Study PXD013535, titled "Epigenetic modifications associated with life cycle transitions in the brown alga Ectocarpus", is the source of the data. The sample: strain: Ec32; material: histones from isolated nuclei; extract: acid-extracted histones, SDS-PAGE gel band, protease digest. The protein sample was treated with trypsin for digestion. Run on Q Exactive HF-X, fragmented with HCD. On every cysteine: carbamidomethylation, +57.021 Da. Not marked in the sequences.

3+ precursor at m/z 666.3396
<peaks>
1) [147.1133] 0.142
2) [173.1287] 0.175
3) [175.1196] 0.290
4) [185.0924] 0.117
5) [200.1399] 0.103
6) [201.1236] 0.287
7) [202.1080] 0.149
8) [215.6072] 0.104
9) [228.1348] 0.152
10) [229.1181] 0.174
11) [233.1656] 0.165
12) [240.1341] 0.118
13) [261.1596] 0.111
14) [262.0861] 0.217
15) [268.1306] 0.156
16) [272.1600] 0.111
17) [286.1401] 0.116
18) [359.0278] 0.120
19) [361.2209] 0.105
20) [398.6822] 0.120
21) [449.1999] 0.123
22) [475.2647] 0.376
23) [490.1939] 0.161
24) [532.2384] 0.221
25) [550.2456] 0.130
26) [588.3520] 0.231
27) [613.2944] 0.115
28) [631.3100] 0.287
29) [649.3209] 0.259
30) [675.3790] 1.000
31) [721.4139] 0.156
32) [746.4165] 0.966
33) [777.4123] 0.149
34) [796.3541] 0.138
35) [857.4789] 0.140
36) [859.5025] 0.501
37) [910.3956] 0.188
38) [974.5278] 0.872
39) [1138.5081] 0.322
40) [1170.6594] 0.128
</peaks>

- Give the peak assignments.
  175.1196 is y1+ +R; 361.2209 is y3+ +SV; 475.2647 is y4+ +N; 588.3520 is y5+ +L; 675.3790 is y6+ +S; 746.4165 is y7+ +A; 859.5025 is y8+ +L; 974.5278 is y9+ +D; 185.0924 is b2+ +PS; 286.1401 is b3+ +T; 449.1999 is b4+ +Y; 550.2456 is b5+ +T; 649.3209 is b6+ +V; 796.3541 is b7+ +M[Oxidation]; 910.3956 is b8+ +N; 1138.5081 is b10+ +LD; 268.1306 is b3-H2O+; 532.2384 is b5-H2O+; 631.3100 is b6-H2O+; 173.1287 is int(TV-CO); 200.1399 is int(NL-CO); 201.1236 is int(TV); 228.1348 is int(NL); 229.1181 is int(LD); 262.0861 is int(M[Oxidation]N); 272.1600 is int(LAS); 490.1939 is int(M[Oxidation]NLD)

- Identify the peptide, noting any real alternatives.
  PSTYTVM[Oxidation]NLDLASLNSVR
Confidence in the match: near certain, 99%

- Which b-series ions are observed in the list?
  b2, b3, b4, b5, b6, b7, b8 and b10.

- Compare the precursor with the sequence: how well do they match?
  Error in ppm: +1.7 (calculated m/z 666.3385).

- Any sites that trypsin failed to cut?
  No, none.